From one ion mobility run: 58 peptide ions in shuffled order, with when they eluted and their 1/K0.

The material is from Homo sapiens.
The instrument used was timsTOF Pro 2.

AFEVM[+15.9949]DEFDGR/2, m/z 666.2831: 59.6 min, 1/K0 0.968
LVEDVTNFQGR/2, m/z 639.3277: 55.0 min, 1/K0 0.952
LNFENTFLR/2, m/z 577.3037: 72.7 min, 1/K0 0.906
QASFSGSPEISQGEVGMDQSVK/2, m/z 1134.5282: 61.3 min, 1/K0 1.230
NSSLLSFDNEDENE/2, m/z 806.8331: 72.5 min, 1/K0 1.040
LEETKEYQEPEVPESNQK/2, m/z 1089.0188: 43.0 min, 1/K0 1.253
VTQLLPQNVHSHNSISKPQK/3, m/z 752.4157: 36.1 min, 1/K0 1.018
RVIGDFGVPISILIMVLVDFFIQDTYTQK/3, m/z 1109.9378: 107.8 min, 1/K0 1.146
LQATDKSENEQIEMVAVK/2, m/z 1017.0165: 54.0 min, 1/K0 1.269
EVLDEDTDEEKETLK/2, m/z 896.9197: 45.7 min, 1/K0 1.125
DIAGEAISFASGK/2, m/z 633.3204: 74.4 min, 1/K0 0.990
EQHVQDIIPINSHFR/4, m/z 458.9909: 60.0 min, 1/K0 0.816
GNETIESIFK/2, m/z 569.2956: 65.9 min, 1/K0 0.903
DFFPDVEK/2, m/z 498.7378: 65.5 min, 1/K0 0.870
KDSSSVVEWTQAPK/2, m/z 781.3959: 47.5 min, 1/K0 1.053
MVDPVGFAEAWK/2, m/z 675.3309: 82.4 min, 1/K0 0.966
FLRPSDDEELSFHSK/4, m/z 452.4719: 53.0 min, 1/K0 0.811
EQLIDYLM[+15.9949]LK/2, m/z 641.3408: 83.1 min, 1/K0 0.962
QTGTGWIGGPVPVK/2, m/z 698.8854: 62.6 min, 1/K0 0.998
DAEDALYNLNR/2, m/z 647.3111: 60.4 min, 1/K0 0.957
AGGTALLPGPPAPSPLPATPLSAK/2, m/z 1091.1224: 83.6 min, 1/K0 1.246
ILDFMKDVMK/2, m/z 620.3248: 58.3 min, 1/K0 0.950
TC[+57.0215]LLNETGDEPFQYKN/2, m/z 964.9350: 67.2 min, 1/K0 1.144
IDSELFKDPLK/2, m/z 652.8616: 65.3 min, 1/K0 0.993
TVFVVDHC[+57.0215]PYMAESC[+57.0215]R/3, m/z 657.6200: 59.0 min, 1/K0 0.876
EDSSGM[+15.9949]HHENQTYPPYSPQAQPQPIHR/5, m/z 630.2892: 41.7 min, 1/K0 0.936
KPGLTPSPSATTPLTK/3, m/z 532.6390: 46.0 min, 1/K0 0.897
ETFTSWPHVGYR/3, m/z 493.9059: 60.6 min, 1/K0 0.862
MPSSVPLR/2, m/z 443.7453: 44.8 min, 1/K0 0.833
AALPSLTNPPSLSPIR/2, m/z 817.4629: 79.9 min, 1/K0 1.059
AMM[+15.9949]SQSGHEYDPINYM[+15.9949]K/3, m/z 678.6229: 44.8 min, 1/K0 0.866
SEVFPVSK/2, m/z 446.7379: 44.6 min, 1/K0 0.806
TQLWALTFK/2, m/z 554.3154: 79.5 min, 1/K0 0.891
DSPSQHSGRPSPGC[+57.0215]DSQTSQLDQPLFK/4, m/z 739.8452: 54.2 min, 1/K0 1.010
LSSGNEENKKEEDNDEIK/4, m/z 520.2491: 25.3 min, 1/K0 0.834
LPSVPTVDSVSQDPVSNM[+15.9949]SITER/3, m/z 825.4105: 72.8 min, 1/K0 0.965
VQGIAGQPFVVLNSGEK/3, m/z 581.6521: 72.9 min, 1/K0 0.896
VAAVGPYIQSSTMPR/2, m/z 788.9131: 60.1 min, 1/K0 1.093
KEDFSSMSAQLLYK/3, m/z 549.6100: 66.5 min, 1/K0 0.885
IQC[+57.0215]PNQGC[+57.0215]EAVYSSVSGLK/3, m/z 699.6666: 61.3 min, 1/K0 0.971
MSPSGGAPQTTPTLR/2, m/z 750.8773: 44.8 min, 1/K0 1.013
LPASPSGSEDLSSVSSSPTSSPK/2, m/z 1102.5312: 55.3 min, 1/K0 1.246
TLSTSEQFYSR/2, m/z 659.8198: 47.1 min, 1/K0 0.962
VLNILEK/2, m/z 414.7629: 55.7 min, 1/K0 0.793
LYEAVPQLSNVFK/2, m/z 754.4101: 81.7 min, 1/K0 1.035
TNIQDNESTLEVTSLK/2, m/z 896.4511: 61.0 min, 1/K0 1.127
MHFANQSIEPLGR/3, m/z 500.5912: 55.4 min, 1/K0 0.837
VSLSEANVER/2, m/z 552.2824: 42.6 min, 1/K0 0.893
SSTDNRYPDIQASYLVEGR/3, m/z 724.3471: 63.5 min, 1/K0 0.906
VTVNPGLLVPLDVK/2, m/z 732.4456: 86.0 min, 1/K0 1.030
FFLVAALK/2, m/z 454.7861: 79.5 min, 1/K0 0.833
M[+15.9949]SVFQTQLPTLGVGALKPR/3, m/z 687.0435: 80.4 min, 1/K0 0.994
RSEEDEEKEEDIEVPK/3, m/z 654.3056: 37.2 min, 1/K0 0.949
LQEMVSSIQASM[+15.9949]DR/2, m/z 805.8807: 53.8 min, 1/K0 1.058
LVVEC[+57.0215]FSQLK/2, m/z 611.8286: 66.2 min, 1/K0 0.955
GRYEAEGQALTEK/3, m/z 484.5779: 31.5 min, 1/K0 0.827
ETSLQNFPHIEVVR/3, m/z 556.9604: 67.5 min, 1/K0 0.905
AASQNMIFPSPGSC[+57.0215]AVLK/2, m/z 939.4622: 72.9 min, 1/K0 1.154